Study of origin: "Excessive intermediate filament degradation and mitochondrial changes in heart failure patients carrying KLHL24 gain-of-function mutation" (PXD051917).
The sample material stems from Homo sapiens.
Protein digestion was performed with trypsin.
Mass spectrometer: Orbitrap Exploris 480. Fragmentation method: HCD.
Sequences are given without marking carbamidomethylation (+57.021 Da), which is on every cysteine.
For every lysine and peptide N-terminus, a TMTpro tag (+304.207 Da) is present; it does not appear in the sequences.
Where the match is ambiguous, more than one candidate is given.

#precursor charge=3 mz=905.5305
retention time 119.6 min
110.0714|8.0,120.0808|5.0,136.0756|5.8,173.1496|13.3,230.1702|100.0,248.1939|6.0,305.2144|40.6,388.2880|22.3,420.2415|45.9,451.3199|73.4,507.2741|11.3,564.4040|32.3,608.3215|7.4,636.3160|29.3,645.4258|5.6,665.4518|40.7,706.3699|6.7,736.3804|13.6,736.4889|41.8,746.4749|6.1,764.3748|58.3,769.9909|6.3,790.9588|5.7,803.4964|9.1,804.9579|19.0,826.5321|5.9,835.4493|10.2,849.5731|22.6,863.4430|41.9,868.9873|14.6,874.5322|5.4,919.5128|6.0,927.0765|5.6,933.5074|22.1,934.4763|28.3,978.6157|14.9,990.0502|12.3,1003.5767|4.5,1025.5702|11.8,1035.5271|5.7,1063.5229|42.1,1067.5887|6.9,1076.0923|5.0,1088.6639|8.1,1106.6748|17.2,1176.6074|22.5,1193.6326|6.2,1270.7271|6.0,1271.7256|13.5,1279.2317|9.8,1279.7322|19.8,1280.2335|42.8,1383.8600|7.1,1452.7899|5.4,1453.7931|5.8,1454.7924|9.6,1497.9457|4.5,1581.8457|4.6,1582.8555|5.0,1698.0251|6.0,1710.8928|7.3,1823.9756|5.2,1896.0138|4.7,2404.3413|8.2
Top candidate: DSEQVAELKQELATLK
Confidence: almost certain
Modifications: only the fixed ones; Molecular formula: C101[13C]21H207N23[15N]6O38; Calculated mass: 2713.5683 Da; Precursor mass error: +0.5 ppm; Bond coverage: 15 of 15; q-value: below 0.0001; Source protein: General vesicular transport factor p115 (USO1, O60763); Position in protein: 783-798; Residues the ladder does not order: none
Peaks accounted for: whole tag at 305.2144 | b1 at 420.2415 | y1 at 451.3199 | b2 at 507.2741 | y2 at 564.4040 | a3 at 608.3215 | b3 at 636.3160 | y3 at 665.4518 | a4 at 736.3804 | y4 at 736.4889 | int AELK at 746.4749 | b4 at 764.3748 | y8++ at 769.9909 | int ELKQ at 803.4964 | b9++ at 804.9579 | y9++ at 826.5321 | a5 at 835.4493 | y5 at 849.5731 | b5 at 863.4430 | b10++ at 868.9873 | b11++ at 933.5074 | b6 at 934.4763 | y6 at 978.6157 | b12++ at 990.0502 | b13++ at 1025.5702 | a7 at 1035.5271 | b7 at 1063.5229 | b14-NH3++ at 1067.5887 | b14++ at 1076.0923 | y7-H2O at 1088.6639 | y7 at 1106.6748 | b8 at 1176.6074